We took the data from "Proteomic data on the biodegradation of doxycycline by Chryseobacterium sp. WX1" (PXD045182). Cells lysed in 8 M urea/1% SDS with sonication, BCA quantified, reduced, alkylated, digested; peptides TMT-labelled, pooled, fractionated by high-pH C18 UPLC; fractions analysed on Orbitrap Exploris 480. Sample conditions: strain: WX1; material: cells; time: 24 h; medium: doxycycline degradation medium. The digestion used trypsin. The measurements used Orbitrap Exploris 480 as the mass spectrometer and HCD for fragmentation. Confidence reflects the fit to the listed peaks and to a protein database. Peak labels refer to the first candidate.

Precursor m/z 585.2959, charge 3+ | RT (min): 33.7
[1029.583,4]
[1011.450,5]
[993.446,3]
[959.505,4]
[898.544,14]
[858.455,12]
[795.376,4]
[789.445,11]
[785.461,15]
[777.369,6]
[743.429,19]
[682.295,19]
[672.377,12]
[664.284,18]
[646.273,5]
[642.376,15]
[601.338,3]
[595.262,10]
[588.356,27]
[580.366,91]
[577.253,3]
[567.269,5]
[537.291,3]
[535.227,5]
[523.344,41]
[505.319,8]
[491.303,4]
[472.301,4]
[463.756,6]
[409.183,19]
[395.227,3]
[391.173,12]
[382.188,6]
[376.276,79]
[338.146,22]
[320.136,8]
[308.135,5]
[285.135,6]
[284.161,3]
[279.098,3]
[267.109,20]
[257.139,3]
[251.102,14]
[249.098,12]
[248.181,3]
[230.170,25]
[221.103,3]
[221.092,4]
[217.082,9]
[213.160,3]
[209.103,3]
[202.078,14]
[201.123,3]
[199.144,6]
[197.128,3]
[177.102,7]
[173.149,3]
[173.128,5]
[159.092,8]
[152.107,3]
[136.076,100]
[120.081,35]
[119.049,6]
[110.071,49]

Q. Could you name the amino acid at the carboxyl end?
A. Residue: lysine (K).

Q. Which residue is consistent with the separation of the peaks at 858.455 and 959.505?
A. Taking the difference yields 101.050, in agreement with threonine (T), residue mass 101.048.

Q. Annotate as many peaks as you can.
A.
110.071 → imm H
120.081 → imm F
136.076 → imm Y
159.092 → imm W
173.128 → internal-SL-CO
201.123 → internal-SL
209.103 → internal-HA
217.082 → internal-TD
221.092 → internal-YG
230.170 → tag ion
249.098 → b2-H2O
251.102 → internal-DY-CO
267.109 → b2
279.098 → internal-DY
320.136 → b3-H2O
338.146 → b3
376.276 → y1
391.173 → b4-H2O
409.183 → b4
523.344 → y2
567.269 → a5
577.253 → b5-H2O
580.366 → y3
595.262 → b5
664.284 → b6-H2O
682.295 → b6
743.429 → y4
777.369 → b7-H2O
795.376 → b7
858.455 → y5
959.505 → y6
993.446 → b9-H2O
1011.450 → b9

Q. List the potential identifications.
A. EHAAWSLTDYGFK(tmt) - confident, 99%